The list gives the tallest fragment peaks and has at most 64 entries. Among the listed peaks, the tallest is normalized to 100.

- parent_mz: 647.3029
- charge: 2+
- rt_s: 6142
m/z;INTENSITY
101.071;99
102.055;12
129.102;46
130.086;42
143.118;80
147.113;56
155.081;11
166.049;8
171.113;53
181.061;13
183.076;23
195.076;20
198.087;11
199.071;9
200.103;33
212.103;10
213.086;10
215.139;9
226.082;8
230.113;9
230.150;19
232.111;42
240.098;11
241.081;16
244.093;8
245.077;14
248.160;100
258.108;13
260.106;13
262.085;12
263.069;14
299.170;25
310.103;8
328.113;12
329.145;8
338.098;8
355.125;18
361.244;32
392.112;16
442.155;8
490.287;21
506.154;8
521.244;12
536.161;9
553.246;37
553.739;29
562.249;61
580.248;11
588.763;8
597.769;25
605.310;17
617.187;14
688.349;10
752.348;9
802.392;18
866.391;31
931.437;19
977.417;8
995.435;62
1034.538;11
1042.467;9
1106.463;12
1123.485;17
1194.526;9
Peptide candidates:
  VAQENM[Oxidation]DEITK (near certain)
Theoretical neutral mass: 1292.5918 Da | Precursor mass error: -0.5 ppm | Share of listed intensity explained: 78% | Backbone bonds with an ion: 10 of 10 | Measured neutral mass: 1292.591 Da
Fragment ions: immonium Q at 101.07; immonium E at 102.06; y1-H2O at 129.10; y1-NH3 at 130.09; a2 at 143.12; y1 at 147.11; b2 at 171.11; internal-AQ at 200.10; internal-IT at 215.14; internal-EN-H2O at 226.08; internal-QE-CO at 230.11; y2-H2O at 230.15; internal-QE-H2O at 240.10; internal-EN at 244.09; internal-DE at 245.08; y2 at 248.16; internal-QE at 258.11; internal-NM[Oxidation] at 262.09; internal-M[Oxidation]D at 263.07; b3 at 299.17; internal-AQE at 329.15; y3 at 361.24; internal-M[Oxidation]DE at 392.11; y4 at 490.29; internal-ENM[Oxidation]D at 506.15; y9-H2O²⁺ at 553.25; y9-NH3²⁺ at 553.74; y9²⁺ at 562.25; y10-H2O²⁺ at 588.76; y10²⁺ at 597.77; y5 at 605.31; y6-CH4SO at 688.35; y6 at 752.35; y7-CH4SO at 802.39; y7 at 866.39; y8-CH4SO at 931.44; y8-H2O at 977.42; y8 at 995.44; y9-NH3 at 1106.46; y9 at 1123.49; y10 at 1194.53

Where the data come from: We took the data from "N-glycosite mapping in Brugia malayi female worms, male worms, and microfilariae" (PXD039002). The sample was prepared from Brugia malayi. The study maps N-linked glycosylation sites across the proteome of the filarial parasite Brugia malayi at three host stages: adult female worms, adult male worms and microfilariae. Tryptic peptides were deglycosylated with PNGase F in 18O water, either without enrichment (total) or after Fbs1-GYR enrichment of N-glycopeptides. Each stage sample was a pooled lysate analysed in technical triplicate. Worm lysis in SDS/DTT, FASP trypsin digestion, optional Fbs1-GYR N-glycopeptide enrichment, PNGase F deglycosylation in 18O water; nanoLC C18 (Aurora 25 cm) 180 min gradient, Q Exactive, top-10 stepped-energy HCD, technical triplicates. Sample conditions: material: whole worms; time: adult male; treatment: PNGase F deglycosylation in 18O water; extract: total tryptic peptides (no enrichment). Enzyme: trypsin. Instrument of acquisition: Q Exactive.